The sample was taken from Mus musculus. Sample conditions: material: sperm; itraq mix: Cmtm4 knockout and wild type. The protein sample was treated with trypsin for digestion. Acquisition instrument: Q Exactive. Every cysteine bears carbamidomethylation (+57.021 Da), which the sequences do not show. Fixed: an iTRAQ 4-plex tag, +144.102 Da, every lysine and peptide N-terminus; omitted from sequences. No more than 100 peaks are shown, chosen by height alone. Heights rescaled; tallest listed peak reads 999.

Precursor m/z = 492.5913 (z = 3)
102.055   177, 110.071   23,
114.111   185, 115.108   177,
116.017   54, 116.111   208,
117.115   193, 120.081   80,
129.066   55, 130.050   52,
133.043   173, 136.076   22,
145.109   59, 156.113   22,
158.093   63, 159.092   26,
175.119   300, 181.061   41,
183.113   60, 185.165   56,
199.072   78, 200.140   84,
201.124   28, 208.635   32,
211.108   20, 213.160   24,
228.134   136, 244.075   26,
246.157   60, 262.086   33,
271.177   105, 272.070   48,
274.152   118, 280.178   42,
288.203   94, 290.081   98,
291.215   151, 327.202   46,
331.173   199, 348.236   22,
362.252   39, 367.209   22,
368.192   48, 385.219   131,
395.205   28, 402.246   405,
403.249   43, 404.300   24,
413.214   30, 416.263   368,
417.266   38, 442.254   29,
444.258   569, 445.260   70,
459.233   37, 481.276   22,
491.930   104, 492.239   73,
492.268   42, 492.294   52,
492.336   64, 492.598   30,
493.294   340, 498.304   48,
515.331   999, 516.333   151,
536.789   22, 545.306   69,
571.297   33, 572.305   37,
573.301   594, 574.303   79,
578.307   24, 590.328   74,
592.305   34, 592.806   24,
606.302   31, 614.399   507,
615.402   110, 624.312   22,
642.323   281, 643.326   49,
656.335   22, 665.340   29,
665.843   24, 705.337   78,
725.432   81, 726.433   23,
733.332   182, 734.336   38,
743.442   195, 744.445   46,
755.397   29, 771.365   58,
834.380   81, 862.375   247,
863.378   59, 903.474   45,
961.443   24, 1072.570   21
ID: EGIECEVINLR 0.99
PTMs: only the fixed ones
Formula: C59[13C]3H106N17[15N]O21S
Theoretical neutral mass: 1474.7572 Da
Cleavages seen: 10 of 10
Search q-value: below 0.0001
Neutral mass: 1474.752 Da
Residues whose order the peaks leave open: none
Fragment annotation:
y1: 175.12
y2: 288.20
y3: 402.25
y4: 515.33
y5: 614.40
y6: 743.44
y7: 903.47
b1: 274.15
b2: 331.17
b3: 444.26
b4: 573.30
b5: 733.33
b6: 862.38
b7: 961.44
y1-NH3: 158.09
y2-NH3: 271.18
y3-NH3: 385.22
y4-NH3: 498.30
y6-H2O: 725.43
a1: 246.16
a3: 416.26
a4: 545.31
a5: 705.34
a6: 834.38
internal VI-CO: 185.17
internal IN-CO: 200.14
internal VI: 213.16
internal IN: 228.13
internal EC-CO: 262.09
internal EC-H2O: 272.07
internal EC: 290.08
internal VIN: 327.20
imm E: 102.06
imm C(cam): 133.04
cleaved tag: 145.11
reporter: 114.11
reporter: 115.11
reporter: 116.11
reporter: 117.12
y3 isotope: 403.25
a3 isotope: 417.27
b3 isotope: 445.26
y4 isotope: 516.33
b4 isotope: 574.30
y5 isotope: 615.40
y6-H2O isotope: 726.43
b5 isotope: 734.34
y6 isotope: 744.45
b6 isotope: 863.38